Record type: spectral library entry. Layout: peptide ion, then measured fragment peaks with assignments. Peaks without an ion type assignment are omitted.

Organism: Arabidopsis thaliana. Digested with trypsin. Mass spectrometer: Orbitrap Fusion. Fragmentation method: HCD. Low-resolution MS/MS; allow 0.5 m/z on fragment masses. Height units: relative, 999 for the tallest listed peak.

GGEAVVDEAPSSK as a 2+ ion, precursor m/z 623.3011
418.2,999 y4
495.2,550 b6-H2O
832.4,520 y8
244.1,455 b3
315.1,328 b4
733.3,303 y7
386.2,241 a5
400.2,156 y4-H2O
115.0,148 b2
618.3,132 y6
321.2,104 y3
216.0,82 a3
466.3,80 y9(2+)
234.1,72 y2
Probability: 99%

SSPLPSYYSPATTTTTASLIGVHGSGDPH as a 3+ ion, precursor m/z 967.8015
253.1,999 y2
235.1,528 y2-H2O
706.2,391 y7
862.3,274 y9
569.1,243 y6
272.2,232 b3
357.1,213 a4
157.0,167 b2-H2O
707.2,157 y7+i
512.2,137 y5
570.1,121 y6+i
863.5,112 y9+i
1175.5,112 y12
1919.8,110 y20
1176.7,99 y12+i
385.2,98 b4
175.0,94 b2
1650.7,94 y17
1004.2,89 y21(2+)
1448.6,85 y15
1347.6,82 y14
1089.7,74 b22-H2O(2+)
787.2,74 y8-H2O
766.3,71 y16-H2O(2+)
775.6,69 y16(2+)
1920.7,69 y20+i
1246.5,66 y13
1549.8,64 y16
Probability: 98%